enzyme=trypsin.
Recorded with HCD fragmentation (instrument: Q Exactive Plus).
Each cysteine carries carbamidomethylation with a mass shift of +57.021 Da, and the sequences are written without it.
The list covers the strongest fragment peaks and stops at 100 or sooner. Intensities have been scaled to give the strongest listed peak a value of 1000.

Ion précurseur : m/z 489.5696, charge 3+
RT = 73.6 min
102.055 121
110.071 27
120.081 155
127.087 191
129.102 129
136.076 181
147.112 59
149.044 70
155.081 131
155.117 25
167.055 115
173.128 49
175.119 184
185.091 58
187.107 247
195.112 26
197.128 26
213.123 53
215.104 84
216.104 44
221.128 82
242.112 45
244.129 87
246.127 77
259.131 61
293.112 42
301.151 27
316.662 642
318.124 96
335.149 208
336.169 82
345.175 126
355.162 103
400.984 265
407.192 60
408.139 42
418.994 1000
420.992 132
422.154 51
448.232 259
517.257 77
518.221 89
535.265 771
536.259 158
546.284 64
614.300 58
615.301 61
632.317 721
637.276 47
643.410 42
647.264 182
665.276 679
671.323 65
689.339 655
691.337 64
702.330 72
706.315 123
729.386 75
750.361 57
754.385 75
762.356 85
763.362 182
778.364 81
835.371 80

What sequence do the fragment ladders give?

The uncharged mass of the precursor at m/z 489.5696 (3+) is 1465.687 Da.

y ladder from the C-terminus, baseline water + proton = 19.018:
y1 175.119: +156.101 = R
y2 335.149: +160.030 = C(+57.02)
y3 448.232: +113.083 = L/I
y4 535.265: +87.033 = S
y5 632.317: +97.052 = P
y6 689.339: +57.022 = G
How far from the last y ion to MH+? 777.36 = a gap (residues unknown)

Beginning at a proton (1.007), read the b ions from the N-terminus:
b2 244.129: +243.122 = possibly D + K, or R + S (order not shown)
b3 407.192: +163.063 = Y
b5 665.276: +258.084 = maybe E + E
b6 778.364: +113.088 = L/I

From these steps alone: [243.122]Y[258.084]LGPSLCR. Any L could be I.

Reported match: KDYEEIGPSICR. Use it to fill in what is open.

- KD: calculated 243.122, observed 243.122
- EE: calculated 258.085, observed 258.084
Calculated mass 1465.687 Da; observed 1465.687 Da.

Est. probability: 99%
Identified fragments: {"102.06": "immonium E", "127.09": "int(GP-CO)", "136.08": "immonium Y", "155.08": "int(GP)", "175.12": "y1", "185.09": "int(PS)", "216.10": "y3-NH3^2", "242.11": "int(GPS)", "244.13": "b2", "259.13": "y4-H2O^2", "293.11": "int(YE)", "316.66": "y5^2", "318.12": "y2-NH3", "335.15": "y2", "336.17": "y6-H2O^2", "345.18": "y6^2", "407.19": "b3", "408.14": "int(DYE)", "422.15": "int(YEE)", "448.23": "y3", "517.26": "y4-H2O", "518.22": "b4-H2O", "535.27": "y4", "614.30": "y5-H2O", "632.32": "y5", "647.26": "b5-H2O", "665.28": "b5", "671.32": "y6-H2O", "689.34": "y6", "750.36": "a6", "778.36": "b6"}